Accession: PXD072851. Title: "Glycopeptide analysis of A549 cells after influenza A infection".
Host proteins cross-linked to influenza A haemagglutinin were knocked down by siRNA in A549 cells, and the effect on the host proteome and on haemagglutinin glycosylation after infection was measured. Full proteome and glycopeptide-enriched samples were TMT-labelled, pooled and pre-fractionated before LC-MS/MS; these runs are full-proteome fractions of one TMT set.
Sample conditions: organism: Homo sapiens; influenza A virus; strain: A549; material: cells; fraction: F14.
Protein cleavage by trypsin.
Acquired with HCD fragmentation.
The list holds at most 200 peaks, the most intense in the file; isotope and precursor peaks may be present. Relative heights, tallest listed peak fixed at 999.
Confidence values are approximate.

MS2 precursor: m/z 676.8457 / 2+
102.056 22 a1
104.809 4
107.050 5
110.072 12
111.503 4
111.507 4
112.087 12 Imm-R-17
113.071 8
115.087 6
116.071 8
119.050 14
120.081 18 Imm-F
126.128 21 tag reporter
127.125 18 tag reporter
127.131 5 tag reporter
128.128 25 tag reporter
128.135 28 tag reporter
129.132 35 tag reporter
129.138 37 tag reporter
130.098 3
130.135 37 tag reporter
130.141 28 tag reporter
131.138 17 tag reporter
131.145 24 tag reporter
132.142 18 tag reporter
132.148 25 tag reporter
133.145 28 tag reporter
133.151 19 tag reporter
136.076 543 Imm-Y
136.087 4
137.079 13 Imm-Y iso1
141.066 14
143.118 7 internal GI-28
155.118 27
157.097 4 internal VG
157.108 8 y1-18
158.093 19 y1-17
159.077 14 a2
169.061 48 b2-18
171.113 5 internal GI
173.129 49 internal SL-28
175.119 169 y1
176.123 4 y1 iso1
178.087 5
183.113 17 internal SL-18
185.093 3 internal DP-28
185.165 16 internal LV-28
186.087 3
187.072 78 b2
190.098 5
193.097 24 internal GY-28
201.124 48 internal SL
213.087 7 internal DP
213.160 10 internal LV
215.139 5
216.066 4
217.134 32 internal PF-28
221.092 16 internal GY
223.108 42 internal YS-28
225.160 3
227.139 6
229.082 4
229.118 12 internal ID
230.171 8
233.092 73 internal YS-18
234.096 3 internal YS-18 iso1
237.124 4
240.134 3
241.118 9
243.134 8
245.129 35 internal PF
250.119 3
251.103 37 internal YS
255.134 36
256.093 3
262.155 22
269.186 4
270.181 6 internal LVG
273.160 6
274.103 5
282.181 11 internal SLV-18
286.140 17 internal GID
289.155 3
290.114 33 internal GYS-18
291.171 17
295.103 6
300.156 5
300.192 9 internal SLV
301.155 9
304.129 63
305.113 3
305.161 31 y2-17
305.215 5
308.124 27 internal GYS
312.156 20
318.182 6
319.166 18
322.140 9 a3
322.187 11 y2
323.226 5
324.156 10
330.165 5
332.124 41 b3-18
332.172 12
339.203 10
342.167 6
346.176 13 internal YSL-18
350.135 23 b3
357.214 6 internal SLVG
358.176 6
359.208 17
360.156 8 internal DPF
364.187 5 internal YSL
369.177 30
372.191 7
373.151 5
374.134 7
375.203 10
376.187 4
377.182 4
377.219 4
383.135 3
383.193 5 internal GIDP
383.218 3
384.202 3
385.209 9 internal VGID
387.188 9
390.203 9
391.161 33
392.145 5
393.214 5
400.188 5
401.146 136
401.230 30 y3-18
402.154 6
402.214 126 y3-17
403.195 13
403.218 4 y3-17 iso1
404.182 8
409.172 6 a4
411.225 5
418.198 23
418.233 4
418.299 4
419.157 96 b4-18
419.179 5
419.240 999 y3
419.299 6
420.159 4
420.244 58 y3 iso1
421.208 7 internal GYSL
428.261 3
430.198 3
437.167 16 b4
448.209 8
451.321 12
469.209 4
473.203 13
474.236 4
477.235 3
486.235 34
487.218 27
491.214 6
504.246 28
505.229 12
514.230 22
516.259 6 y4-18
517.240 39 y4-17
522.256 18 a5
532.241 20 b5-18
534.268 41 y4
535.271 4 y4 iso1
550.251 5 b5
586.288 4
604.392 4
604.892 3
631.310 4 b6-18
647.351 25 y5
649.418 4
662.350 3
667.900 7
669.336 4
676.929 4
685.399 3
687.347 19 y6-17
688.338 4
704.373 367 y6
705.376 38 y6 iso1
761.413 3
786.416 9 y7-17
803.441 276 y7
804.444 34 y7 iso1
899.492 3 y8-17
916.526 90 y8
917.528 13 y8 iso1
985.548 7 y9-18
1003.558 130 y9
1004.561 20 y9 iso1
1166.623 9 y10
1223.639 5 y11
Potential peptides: {"EGYSLVGIDPFR": "tentative", "EGYSLVGLDPFR": "tentative"}
The I/L forms fit the peaks equally well.